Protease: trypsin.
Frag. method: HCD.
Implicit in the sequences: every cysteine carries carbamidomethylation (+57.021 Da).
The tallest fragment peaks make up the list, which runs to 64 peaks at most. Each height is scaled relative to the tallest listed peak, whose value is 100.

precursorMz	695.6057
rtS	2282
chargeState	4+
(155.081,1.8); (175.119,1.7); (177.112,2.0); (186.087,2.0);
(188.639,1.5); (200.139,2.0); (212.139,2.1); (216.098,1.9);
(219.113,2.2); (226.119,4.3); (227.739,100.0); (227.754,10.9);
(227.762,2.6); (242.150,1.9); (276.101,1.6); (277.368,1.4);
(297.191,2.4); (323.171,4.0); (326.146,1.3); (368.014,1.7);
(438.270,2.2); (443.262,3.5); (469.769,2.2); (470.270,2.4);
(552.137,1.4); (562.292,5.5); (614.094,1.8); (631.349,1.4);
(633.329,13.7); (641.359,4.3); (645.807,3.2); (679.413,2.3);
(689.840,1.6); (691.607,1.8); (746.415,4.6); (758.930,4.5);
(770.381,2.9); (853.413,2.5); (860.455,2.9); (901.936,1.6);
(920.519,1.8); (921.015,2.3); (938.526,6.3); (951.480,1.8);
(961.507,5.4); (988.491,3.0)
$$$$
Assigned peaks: 175.119 y1 +R, 562.292 y5, 633.329 y6 +A, 746.415 y7 +I, 860.455 y8 +N, 961.507 y9 +T, 219.113 b2 +FA, 770.381 b7, 988.491 b9 +FA, 645.807 b12^2 +SNT, 853.413 b16^2, 951.480 b18-H2O^2
Proposed peptides:
1) FAAEHTIFASNTSSLQITNIANATTR (fairly high, 90%)
Mods: none; Molecular formula: C120H191N35O41; Theoretical neutral mass: 2778.3937 Da; Precursor error: +0.0 ppm; Explained intensity: 21%; Cleavages seen: 11 of 25; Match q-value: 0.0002
Further peaks fit a co-eluting peptide: GPAVLPEPLKPQAAFPPQPSLPTPAQK (4+, m/z 694.89): 155.081 b2, 226.119 b3, 438.270 b5, 443.262 y4, 641.359 y6, 938.526 y9